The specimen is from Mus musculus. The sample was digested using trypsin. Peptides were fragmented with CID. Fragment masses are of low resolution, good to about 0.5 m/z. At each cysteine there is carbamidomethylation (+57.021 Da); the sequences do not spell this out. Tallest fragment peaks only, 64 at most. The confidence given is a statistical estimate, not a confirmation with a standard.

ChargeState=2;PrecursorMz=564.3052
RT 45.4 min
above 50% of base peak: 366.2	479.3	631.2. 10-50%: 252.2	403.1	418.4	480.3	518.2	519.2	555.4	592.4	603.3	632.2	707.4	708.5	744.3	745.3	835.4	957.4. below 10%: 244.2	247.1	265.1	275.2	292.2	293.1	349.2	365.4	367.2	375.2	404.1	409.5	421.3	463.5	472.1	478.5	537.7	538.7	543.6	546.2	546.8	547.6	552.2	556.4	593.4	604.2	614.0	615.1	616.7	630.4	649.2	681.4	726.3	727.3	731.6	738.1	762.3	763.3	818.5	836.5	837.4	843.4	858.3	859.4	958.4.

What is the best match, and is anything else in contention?
* EYQDLLNVK[+6.0201]	99%

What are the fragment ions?
252.2 y2; 265.1 a2; 275.2 b2-H2O; 293.1 b2; 349.2 y3-NH3; 366.2 y3; 367.2 y3 13C; 403.1 b3-H2O; 418.4 y7++; 421.3 b3; 479.3 y4; 480.3 y4 13C; 518.2 b4-H2O; 519.2 b4-H2O 13C; 555.4 precursor-H2O++; 592.4 y5; 593.4 y5 13C; 631.2 b5-H2O; 649.2 b5; 707.4 y6; 708.5 y6 13C; 744.3 b6-H2O; 762.3 b6; 763.3 b6 13C; 835.4 y7; 836.5 y7 13C; 858.3 b7-H2O; 957.4 b8-H2O

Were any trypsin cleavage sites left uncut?
The peptide contains none.

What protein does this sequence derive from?
Alpha-internexin (Ina, P46660), residues 378 to 386; the same sequence is also encoded elsewhere (other genes: 6).

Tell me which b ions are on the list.
b2, b3, b5 and b6.